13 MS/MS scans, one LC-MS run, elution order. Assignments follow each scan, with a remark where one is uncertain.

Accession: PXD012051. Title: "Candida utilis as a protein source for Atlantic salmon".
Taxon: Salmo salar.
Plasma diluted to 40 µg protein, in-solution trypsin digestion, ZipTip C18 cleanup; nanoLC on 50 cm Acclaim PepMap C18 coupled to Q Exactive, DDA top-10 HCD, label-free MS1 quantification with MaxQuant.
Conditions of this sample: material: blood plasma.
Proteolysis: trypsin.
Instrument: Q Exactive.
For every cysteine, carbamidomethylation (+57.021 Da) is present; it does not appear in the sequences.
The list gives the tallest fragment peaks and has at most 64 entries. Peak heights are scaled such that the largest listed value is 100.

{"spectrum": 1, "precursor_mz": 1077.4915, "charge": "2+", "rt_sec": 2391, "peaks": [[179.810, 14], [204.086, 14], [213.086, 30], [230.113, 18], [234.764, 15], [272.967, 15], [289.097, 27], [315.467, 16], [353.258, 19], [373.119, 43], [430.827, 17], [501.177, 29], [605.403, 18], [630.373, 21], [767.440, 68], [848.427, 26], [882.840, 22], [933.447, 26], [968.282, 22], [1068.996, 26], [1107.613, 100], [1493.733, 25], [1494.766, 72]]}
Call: QCPDCPSAMPKDHQEILK, probability 0.90
Mods: only the fixed ones; Protein: Fetuin B (fetub, A0A1S3KK24); Location: 144-161
Peak labels: y9 (1107.613), y6 (767.440), internal-CPD (373.119), internal-PD (213.086), b4 (501.177), b2 (289.097), y16²⁺ (933.447), b15-NH3²⁺ (882.840)

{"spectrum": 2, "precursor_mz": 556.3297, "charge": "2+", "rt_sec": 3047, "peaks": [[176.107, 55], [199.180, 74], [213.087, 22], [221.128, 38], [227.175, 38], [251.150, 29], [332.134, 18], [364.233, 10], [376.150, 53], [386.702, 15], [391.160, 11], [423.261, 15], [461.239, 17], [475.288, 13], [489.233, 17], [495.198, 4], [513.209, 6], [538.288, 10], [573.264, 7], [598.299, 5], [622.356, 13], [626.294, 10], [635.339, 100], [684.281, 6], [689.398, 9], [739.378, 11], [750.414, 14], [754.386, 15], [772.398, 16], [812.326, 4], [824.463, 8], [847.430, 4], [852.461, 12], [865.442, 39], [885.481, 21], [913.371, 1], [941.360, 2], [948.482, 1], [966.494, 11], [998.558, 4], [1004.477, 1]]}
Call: IIIHPDYIK, probability 0.99
Mods: none
Peak labels: y5 (635.339), a2 (199.180), internal-PDY (376.150), b2 (227.175), internal-IH (251.150), internal-PD (213.087), y7 (885.481), internal-PDYI (489.233), y6 (772.398), y3 (423.261), y6-H2O (754.386), y6²⁺ (386.702), b7 (852.461), y4 (538.288), internal-IIH (364.233), b6 (689.398), a7 (824.463), internal-HPDY (513.209), y8 (998.558)

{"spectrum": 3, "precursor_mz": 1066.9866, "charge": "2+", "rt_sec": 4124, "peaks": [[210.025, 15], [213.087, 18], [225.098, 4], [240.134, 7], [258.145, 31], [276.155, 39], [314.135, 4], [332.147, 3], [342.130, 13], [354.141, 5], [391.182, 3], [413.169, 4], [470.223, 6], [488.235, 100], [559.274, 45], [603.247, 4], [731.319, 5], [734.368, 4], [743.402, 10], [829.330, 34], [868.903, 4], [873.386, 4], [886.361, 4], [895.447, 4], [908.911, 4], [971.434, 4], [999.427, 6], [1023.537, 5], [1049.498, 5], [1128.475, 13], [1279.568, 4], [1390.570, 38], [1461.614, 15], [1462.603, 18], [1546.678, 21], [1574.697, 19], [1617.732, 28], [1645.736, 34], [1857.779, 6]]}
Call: ANPDRCDGIEFDAIAPDEK, probability 0.99
Mods: only the fixed ones; Protein: Hemopexin (hpxb, A0A1S3MVQ2); Location: 43-61
Peak labels: y4 (488.235), y5 (559.274), y2 (276.155), b12 (1390.570), b7 (829.330), b15 (1645.736), y2-H2O (258.145), a15 (1617.732), b14 (1574.697), internal-PD (213.087), b13 (1461.614), b10 (1128.475), internal-PDE (342.130), y7 (743.402), y4-H2O (470.223), b9 (999.427), b13²⁺ (731.319), b8 (886.361), a9 (971.434), internal-APDE (413.169), y3 (391.182)

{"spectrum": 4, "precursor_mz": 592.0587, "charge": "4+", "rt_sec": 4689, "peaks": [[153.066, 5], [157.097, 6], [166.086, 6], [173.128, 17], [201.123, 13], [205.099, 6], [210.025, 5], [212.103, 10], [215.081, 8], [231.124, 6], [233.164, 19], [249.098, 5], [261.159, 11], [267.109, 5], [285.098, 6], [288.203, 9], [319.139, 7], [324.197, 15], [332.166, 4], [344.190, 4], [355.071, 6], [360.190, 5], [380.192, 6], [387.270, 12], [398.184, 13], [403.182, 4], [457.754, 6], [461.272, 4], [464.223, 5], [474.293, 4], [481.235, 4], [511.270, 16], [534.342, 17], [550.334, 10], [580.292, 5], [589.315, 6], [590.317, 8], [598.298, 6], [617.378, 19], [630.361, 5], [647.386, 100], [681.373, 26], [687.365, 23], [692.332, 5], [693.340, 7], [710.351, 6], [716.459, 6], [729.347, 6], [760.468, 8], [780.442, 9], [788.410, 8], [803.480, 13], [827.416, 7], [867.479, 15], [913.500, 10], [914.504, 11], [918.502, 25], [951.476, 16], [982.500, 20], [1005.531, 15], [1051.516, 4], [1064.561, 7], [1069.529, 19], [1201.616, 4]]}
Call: NGFLFIQTDKHIYTPEQSVK, probability 0.90
Mods: none; Protein: Complement C5 isoform X1 (c5, A0A1S3PRG9); Location: 122-141
Peak labels: y6 (687.365), y8 (951.476), y5 (590.317), y7 (788.410), y9 (1064.561), b3 (319.139), y4 (461.272), b18-H2O²⁺ (1051.516), y6²⁺ (344.190), y10 (1201.616)

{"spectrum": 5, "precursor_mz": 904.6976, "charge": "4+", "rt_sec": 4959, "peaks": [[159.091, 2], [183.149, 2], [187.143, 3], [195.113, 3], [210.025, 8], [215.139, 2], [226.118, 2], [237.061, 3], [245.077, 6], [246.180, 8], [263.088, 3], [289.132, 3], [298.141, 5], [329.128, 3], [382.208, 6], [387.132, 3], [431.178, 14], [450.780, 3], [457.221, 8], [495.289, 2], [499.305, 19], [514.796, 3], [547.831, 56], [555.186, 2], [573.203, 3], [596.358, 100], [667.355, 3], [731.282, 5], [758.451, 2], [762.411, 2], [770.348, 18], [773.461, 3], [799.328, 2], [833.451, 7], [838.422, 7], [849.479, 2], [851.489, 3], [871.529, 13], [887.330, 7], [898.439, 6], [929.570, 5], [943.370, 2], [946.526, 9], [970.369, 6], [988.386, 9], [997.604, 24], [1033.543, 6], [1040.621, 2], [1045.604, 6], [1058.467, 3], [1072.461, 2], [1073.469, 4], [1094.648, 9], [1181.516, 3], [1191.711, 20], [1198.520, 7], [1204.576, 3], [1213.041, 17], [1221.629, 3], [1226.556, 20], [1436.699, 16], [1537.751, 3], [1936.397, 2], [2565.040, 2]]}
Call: CKDGEWQTPLPACKPQGVPCDPPPKVENAIVK, probability 0.60
Peak labels: y11²⁺ (596.358), y10²⁺ (547.831), y9 (997.604), y11 (1191.711), y9²⁺ (499.305), b21²⁺ (1213.041), y10 (1094.648), b8-NH3 (988.386), internal-PACK (457.221), y2 (246.180), b7-NH3 (887.330), b10-NH3 (1198.520), internal-PQGV (382.208), internal-PAC (329.128), internal-PP (195.113), b2 (289.132), b3-NH3 (387.132), internal-PLPACK (667.355), y8²⁺ (450.780), W immonium (159.091), internal-PQ (226.118)

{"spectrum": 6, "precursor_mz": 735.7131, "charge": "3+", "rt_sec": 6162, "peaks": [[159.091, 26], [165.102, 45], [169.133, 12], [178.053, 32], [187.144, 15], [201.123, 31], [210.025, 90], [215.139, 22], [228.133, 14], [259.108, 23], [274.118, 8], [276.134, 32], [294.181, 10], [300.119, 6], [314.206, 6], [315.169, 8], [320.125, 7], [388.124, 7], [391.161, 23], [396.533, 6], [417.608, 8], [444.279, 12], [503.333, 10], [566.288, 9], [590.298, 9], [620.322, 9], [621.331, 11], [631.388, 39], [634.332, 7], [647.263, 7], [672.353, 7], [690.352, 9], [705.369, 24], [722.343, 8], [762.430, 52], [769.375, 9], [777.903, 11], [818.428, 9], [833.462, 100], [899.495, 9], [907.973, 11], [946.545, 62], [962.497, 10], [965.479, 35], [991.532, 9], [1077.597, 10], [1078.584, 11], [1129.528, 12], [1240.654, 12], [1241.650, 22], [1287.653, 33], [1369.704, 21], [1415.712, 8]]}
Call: FQDFLGKEYMIAMQSLRK, probability 0.99
Mods: none; Protein: Serotransferrin (LOC106599563, A0A1S3R1U4); Location: 653-670
Peak labels: y7 (833.462), y8 (946.545), y6 (762.430), y5 (631.388), b8 (965.479), b2 (276.134), internal-SL (201.123), b3 (391.161), b2-NH3 (259.108), y11 (1369.704), y10 (1240.654), y13²⁺ (777.903), y15²⁺ (907.973), y9 (1077.597), y4 (503.333), b7-H2O (818.428), internal-GKE (315.169), b12²⁺ (722.343)

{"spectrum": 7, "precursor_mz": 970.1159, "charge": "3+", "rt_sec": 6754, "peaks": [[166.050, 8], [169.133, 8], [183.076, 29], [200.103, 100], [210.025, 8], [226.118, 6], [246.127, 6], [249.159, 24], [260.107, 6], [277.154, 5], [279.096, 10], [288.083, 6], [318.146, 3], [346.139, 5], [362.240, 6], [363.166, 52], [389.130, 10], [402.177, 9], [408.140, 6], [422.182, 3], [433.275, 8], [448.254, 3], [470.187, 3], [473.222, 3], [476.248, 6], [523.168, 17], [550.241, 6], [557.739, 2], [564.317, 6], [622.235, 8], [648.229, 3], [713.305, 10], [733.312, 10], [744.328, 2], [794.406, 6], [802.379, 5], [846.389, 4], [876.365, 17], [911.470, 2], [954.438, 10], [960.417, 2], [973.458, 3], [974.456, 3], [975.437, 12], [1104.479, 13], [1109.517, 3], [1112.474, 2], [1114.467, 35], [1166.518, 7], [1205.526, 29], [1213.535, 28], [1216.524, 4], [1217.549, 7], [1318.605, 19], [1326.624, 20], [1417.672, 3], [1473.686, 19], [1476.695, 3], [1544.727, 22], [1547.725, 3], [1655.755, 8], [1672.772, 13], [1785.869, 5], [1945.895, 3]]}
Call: AQYITDGDVCIQAFLVCCTEMASKK, probability 0.98
Mods: only the fixed ones
Peak labels: b2 (200.103), b3 (363.166), y9 (1114.467), b2-NH3 (183.076), y10 (1213.535), internal-YI-CO (249.159), y13 (1544.727), y11 (1326.624), y12 (1473.686), y14 (1672.772), y8 (954.438), internal-TDGD (389.130), internal-CIQ (402.177), y14-NH3 (1655.755), y4 (433.275), y20²⁺ (1166.518), b4 (476.248), y7 (794.406), internal-VC (260.107), y3 (362.240), y5 (564.317), internal-DGD (288.083), internal-YI (277.154), b3-NH3 (346.139), y15 (1785.869), a4 (448.254), y16 (1945.895), y16²⁺ (973.458), y9²⁺ (557.739)

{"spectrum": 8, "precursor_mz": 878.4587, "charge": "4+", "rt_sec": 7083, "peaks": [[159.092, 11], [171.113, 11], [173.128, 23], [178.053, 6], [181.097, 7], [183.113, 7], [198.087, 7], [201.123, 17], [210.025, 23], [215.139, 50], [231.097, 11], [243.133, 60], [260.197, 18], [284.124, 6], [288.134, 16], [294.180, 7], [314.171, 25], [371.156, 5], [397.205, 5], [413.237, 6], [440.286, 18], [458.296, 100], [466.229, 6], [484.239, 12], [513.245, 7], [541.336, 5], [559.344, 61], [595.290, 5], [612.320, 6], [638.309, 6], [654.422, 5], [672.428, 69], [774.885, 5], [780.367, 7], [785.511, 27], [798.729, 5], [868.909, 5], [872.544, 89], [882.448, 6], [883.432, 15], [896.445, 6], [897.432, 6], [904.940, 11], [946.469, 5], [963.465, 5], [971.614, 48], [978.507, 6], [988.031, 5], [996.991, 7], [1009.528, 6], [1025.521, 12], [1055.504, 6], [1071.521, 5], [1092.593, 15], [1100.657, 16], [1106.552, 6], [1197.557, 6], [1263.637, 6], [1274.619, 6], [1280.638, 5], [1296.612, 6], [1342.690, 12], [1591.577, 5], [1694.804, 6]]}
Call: IEATSPMGLNVNLEHTGQVGFNTEVSILTPTLK, probability 0.90
Mods: none; Protein: Apolipoprotein B-100 isoform X1 (apobb.1, A0A1S3M8X5); Location: 1412-1444
Peak labels: y4 (458.296), y8 (872.544), y6 (672.428), y5 (559.344), b2 (243.133), a2 (215.139), y9 (971.614), y7 (785.511), b3 (314.171), internal-SI-CO (173.128), y2 (260.197), y4-H2O (440.286), internal-SI (201.123), y10 (1100.657), b5-H2O (484.239), internal-GL (171.113), internal-TE (231.097), internal-SI-H2O (183.113), internal-PMGLN (513.245), internal-PMGLNV (612.320), internal-LTPT (413.237), y6-H2O (654.422), b4-H2O (397.205), y5-H2O (541.336)

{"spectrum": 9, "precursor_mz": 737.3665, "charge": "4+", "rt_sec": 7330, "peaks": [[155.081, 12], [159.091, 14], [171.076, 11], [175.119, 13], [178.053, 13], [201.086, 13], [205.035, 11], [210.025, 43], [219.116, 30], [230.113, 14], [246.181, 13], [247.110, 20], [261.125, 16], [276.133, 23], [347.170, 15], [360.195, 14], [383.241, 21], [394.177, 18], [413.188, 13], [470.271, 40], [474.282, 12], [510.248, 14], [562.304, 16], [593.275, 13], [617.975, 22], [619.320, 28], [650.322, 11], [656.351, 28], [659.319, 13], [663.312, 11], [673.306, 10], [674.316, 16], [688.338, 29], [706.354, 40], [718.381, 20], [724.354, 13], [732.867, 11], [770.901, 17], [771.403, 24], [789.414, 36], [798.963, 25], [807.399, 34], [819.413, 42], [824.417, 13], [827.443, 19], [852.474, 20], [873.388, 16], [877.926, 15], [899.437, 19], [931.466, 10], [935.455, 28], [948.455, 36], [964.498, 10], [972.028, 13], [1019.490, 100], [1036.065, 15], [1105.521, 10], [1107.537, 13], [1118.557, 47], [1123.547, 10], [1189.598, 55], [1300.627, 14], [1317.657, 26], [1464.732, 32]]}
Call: KVGGGYGSTQSTIM[+15.9949]VFQAVAEYWSHVK, probability 0.99
Mods: oxidation on M14
Peak labels: y8 (1019.490), y10 (1189.598), y9 (1118.557), y6 (819.413), y4 (470.271), b8 (706.354), y7 (948.455), b9 (807.399), y12 (1464.732), internal-M[+15.9949]V-CO (219.116), b8-H2O (688.338), y5 (656.351), b7 (619.320), b10 (935.455), y11 (1317.657), internal-FQ (276.133), y3 (383.241), internal-M[+15.9949]V (247.110), internal-M[+15.9949]VF (394.177), internal-IM[+15.9949] (261.125), b6 (562.304), internal-FQA (347.170), W immonium (159.091), internal-IM[+15.9949]V (360.195), y11-NH3 (1300.627), internal-TQ (230.113), y8²⁺ (510.248), y12-NH3²⁺ (724.354), y2 (246.181), internal-AE (201.086), y12²⁺ (732.867), y11-H2O²⁺ (650.322), b12-H2O (1105.521), b12 (1123.547)

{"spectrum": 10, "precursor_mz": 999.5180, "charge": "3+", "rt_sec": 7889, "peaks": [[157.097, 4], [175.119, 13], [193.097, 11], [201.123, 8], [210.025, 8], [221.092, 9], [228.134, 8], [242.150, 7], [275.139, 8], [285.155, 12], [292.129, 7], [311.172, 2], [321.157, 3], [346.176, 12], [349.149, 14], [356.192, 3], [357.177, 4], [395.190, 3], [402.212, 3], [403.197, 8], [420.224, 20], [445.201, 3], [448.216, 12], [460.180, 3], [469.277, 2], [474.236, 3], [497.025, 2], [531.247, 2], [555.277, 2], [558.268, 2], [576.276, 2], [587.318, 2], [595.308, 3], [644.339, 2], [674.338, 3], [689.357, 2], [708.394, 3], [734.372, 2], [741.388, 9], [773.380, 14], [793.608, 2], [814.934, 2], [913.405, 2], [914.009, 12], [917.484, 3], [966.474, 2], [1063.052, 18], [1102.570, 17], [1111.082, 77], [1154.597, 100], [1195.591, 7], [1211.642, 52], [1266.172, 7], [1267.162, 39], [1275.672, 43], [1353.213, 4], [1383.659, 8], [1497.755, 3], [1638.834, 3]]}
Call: GYAGVQISPPAESILLTSPWRPWWER, probability 0.90
Mods: none; Protein: Alpha-amylase (LOC100136478, A0ABM3EGJ1); Location: 52-77
Peak labels: y19²⁺ (1154.597), y18²⁺ (1111.082), a5 (420.224), y18-NH3²⁺ (1102.570), b4 (349.149), y5 (773.380), y1 (175.119), internal-GVQ (285.155), b5 (448.216), a2 (193.097), b2 (221.092), y10-NH3 (1383.659), internal-VQ (228.134), internal-IS (201.123), y21-H2O²⁺ (1266.172), b3 (292.129), internal-QI (242.150), y8-NH3 (1195.591), internal-GV (157.097), y23²⁺ (1353.213), internal-PPAESI (595.308), internal-PPAE (395.190), internal-AGVQ (356.192), a4 (321.157), b6-H2O (558.268), b6 (576.276), b7 (689.357)

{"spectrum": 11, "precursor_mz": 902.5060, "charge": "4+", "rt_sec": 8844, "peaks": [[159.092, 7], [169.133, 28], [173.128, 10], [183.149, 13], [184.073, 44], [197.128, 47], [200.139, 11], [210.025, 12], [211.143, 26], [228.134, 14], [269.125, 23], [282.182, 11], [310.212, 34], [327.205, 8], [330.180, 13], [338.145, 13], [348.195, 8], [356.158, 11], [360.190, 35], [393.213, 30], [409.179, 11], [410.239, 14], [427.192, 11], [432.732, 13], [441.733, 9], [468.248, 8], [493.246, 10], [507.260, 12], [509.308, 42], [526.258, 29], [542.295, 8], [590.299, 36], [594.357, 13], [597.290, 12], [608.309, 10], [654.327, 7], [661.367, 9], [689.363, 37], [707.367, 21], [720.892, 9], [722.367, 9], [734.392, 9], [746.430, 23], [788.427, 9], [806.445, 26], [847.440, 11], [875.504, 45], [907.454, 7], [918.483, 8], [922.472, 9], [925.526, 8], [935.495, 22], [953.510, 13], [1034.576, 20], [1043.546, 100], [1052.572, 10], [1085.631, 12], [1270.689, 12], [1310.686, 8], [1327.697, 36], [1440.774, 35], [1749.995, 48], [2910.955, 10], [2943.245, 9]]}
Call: QVVTVPGNSAVPVYFTVVPLVIGNIPIHVDAYTK, probability 0.90
Mods: none; Protein: Complement C4 (LOC106612870, A0A1S3T028); Location: 884-917
Peak labels: y9 (1043.546), y16 (1749.995), internal-VP (197.128), y16²⁺ (875.504), b5-H2O (509.308), y12 (1327.697), internal-PVY (360.190), y13 (1440.774), internal-VPL (310.212), y3-H2O (393.213), internal-VP-CO (169.133), internal-PL (211.143), internal-PGN (269.125), b10-H2O (935.495), b11-H2O (1034.576), b2 (228.134), b4-H2O (410.239), internal-PL-CO (183.149), b10 (953.510), internal-FTV-H2O (330.180), internal-PVYF (507.260), y11 (1270.689), y5 (597.290), internal-PGNSA (427.192), internal-PGNS (356.158), a2 (200.139), internal-PVYFT (608.309), b11 (1052.572), y13²⁺ (720.892), internal-FTV (348.195), y12-NH3 (1310.686), b3 (327.205)

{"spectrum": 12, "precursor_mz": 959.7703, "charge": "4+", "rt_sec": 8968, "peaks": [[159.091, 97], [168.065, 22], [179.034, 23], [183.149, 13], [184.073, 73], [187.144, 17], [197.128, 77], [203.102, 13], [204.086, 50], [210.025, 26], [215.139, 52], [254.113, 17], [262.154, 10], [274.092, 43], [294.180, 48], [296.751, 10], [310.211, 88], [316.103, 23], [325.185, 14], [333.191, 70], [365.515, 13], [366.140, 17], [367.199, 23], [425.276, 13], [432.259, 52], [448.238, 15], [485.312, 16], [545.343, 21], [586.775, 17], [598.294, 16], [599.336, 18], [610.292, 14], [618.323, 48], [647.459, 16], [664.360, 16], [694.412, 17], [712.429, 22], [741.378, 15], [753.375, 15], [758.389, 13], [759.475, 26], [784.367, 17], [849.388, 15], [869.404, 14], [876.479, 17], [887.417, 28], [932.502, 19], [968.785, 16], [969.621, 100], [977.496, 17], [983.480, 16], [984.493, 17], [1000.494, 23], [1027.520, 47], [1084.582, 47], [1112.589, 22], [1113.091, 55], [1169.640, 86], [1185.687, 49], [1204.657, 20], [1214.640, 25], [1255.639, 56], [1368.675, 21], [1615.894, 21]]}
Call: ITLPSSITSWQITAIGLSNTHGICVSEPLTLIVWK, probability 0.90
Mods: only the fixed ones; Protein: Complement C3 isoform X1 (LOC106564830, A0A1S3L7F1); Location: 786-820
Peak labels: y8 (969.621), W immonium (159.091), b3-H2O (310.211), b2-H2O (197.128), y2 (333.191), y20²⁺ iso1 (1113.091), y3 (432.259), b2 (215.139), y10 (1185.687), y6 (759.475), b11 (1214.640), b7 (712.429), y20²⁺ (1112.589), y4 (545.343), y22²⁺ (1204.657), b6 (599.336), b7-H2O (694.412), y15²⁺ (876.479), a2 (187.144), y8²⁺ (485.312), b4 (425.276)

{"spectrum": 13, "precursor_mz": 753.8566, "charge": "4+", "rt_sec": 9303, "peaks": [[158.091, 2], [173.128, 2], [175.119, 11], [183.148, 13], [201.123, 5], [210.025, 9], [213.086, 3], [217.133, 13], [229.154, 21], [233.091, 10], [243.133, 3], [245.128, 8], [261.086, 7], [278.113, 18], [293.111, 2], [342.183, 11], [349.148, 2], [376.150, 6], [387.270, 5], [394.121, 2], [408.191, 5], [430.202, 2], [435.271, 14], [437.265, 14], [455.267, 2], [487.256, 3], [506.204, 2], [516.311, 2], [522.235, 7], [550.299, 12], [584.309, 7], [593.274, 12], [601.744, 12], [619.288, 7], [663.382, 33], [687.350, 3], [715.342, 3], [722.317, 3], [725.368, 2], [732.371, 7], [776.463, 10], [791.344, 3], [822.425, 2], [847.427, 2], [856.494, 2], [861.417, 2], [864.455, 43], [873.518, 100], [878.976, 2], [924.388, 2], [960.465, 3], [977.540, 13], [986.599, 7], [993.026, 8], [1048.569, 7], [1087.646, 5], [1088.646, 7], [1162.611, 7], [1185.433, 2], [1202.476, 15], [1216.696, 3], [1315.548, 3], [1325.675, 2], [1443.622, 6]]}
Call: NPDMHTIDYDLQPFYNAISNLDIFR, probability 0.90
Mods: none; Protein: Apolipoprotein B-100 (apoba, A0A1S3SQ44); Location: 3112-3136
Peak labels: y7 (864.455), y5 (663.382), b10 (1202.476), y3 (435.271), y8 (977.540), internal-PFYNA (593.274), b10²⁺ (601.744), y4 (550.299), y1 (175.119), y9 (1048.569), y10 (1162.611), internal-PFYN (522.235), b12 (1443.622), internal-PFY (408.191), b12²⁺ (722.317), b11 (1315.548), b7-H2O (791.344), internal-YNA (349.148), internal-DYD (394.121), y7-NH3 (847.427), y1-NH3 (158.091), b10-NH3 (1185.433), y11 (1325.675), b8 (924.388)